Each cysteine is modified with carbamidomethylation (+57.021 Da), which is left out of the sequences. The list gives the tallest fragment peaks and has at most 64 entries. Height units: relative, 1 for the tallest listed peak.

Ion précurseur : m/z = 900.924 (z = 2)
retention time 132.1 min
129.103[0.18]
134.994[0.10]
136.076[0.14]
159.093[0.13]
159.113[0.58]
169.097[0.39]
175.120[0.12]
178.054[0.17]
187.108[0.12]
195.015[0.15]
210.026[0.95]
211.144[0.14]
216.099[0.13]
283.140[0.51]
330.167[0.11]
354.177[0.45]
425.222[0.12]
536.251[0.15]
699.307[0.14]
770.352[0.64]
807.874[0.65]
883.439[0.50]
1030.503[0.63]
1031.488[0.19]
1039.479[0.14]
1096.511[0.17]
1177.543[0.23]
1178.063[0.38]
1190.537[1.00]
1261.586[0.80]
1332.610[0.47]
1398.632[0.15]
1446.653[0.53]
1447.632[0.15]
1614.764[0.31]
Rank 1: SVPANAACFLAYEMTR (prob. 99%)
Modifications: only the fixed ones
Elemental formula: C78H121N21O24S2
Theoretical neutral mass: 1799.8335 Da
Explained intensity: 71%
Backbone bonds with an ion: 11 of 15
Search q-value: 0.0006
Measured neutral mass: 1799.833 Da
Order not fixed by the main ion series: S1-V2, P3-A4, E13-T15
Marked peaks: y9+ 1190.54 | y10+ 1261.59 | y14++ 807.87 | y6+ 770.35 | y8+ 1030.50 | a2+ 159.11 | y12+ 1446.65 | int(PAN) 283.14 | y7+ 883.44 | y11+ 1332.61 | int(PANA) 354.18 | b2-H2O+ 169.10 | y14+ 1614.76 | b10+ 1031.49 | y4+ 536.25 | immonium Y 136.08 | y5+ 699.31 | y1+ 175.12 | b2+ 187.11

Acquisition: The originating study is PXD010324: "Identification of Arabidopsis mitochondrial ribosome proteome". In terms of species, the sample is from Arabidopsis thaliana. Experimental condition: material: purified mitochondria from flowers; dose: 100 mM KCl. Digestion: trypsin. Instrument for these spectra: Q Exactive.